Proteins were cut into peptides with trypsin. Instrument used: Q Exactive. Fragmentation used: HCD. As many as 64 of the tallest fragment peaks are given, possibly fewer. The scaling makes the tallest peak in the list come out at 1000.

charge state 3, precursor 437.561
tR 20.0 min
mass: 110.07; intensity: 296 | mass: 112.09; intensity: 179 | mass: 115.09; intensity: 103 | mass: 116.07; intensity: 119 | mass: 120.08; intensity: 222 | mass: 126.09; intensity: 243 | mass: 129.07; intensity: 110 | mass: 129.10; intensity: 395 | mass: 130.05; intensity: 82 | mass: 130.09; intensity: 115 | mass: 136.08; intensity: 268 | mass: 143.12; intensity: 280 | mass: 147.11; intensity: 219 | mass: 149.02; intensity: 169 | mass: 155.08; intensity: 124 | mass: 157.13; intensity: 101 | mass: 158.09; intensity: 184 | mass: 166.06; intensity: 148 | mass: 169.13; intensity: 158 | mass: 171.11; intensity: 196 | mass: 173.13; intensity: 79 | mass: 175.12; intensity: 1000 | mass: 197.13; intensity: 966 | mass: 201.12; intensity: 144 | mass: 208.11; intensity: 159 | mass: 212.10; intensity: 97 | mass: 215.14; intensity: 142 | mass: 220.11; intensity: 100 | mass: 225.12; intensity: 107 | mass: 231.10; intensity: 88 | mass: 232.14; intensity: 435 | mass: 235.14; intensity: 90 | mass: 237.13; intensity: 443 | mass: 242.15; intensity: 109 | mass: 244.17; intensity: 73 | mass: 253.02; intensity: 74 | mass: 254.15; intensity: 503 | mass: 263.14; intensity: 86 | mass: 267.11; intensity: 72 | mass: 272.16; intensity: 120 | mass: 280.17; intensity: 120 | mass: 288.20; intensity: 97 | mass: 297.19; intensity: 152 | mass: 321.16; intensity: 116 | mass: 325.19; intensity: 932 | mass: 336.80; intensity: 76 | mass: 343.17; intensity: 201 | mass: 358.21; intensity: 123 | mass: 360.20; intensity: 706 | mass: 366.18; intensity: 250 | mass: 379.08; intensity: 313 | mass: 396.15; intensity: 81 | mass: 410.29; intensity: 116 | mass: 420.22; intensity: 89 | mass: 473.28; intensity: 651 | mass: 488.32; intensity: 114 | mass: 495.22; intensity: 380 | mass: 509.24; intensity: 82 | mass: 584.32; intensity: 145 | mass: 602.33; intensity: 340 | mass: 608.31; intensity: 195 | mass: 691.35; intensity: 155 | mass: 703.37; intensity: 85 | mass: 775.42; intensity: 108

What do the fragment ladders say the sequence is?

The precursor sits at m/z 437.561 with charge 3+, so the neutral mass is 1309.661 Da.

The y ladder begins at 19.018 (water plus a proton) and is read from the C-terminus:
y1 175.12: +156.10 = R
y2 232.14: +57.02 = G
y3 360.20: +128.06 = Q
y4 473.28: +113.08 = L/I
y5 602.33: +129.05 = E
y6 703.37: +101.04 = T
Beyond the last y ion, up to the whole peptide (MH+): 607.30 = a gap, left open

The b ions, taken from the N-terminus, build up from a proton (1.007):
b2 237.13: +236.12 = possibly H + V
b3 366.18: +129.05 = E
b4 495.22: +129.04 = E
b5 608.31: +113.09 = L/I

Partial sequence: <gap 236.12>EELTELQGR. Each L may be isoleucine.

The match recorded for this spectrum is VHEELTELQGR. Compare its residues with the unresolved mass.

VH weighs 236.127, for the gap of 236.12.
Its calculated mass is 1309.663 Da, and the precursor gives 1309.661.

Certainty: 99%
Peak labels:
m/z 110.07: H immonium
m/z 112.09: R-NH3 immonium
m/z 158.09: y1-NH3
m/z 175.12: y1
m/z 232.14: y2
m/z 237.13: b2
m/z 343.17: y3-NH3
m/z 360.20: y3
m/z 366.18: b3
m/z 396.15: internal-HEE
m/z 473.28: y4
m/z 495.22: b4
m/z 509.24: internal-HEEL
m/z 584.32: y5-H2O
m/z 602.33: y5
m/z 608.31: b5
m/z 691.35: b6-H2O
m/z 703.37: y6